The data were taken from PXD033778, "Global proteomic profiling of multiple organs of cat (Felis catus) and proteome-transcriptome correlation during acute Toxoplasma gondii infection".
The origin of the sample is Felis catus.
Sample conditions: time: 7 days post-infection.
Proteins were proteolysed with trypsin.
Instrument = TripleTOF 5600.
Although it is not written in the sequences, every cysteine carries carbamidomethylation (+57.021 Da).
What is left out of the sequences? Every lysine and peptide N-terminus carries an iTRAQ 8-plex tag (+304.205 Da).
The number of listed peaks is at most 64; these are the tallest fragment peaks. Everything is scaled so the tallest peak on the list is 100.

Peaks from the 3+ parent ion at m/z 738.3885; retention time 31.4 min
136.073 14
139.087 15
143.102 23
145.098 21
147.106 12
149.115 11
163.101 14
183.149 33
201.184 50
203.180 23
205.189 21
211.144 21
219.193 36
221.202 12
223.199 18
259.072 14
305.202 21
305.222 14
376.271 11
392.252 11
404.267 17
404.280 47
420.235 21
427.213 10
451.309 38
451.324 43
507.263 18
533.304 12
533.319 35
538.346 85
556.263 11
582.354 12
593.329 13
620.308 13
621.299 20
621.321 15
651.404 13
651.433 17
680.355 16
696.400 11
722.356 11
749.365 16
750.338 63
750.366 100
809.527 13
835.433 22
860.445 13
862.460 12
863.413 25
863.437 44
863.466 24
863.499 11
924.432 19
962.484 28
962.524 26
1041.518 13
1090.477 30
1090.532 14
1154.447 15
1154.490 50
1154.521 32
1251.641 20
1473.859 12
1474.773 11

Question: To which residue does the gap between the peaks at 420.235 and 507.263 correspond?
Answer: Taking the difference yields 87.028, in agreement with serine (S), residue mass 87.032.

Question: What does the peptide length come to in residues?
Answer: The peptide is 14 residues long.

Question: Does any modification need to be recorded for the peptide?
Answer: None.

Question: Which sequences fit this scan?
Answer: DSNELVPLSEENMK (99%)

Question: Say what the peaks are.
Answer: 392.252 = a1, 420.235 = b1, 451.324 = y1, 507.263 = b2, 556.263 = internal PLSEE, 582.354 = y2, 593.329 = a3, 621.321 = b3, 696.400 = y3, 722.356 = a4, 750.366 = b4, 863.437 = b5, 962.524 = b6, 1041.518 = y6, 1251.641 = y8

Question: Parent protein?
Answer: Neutrophil cytosolic factor 2 (NCF2, A0ABI7WDA0), residues 398 to 411.

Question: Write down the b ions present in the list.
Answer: b1, b2, b3, b4, b5 and b6.

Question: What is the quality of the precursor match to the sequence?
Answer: The error is -3.2 ppm, given a calculated m/z of 738.3908.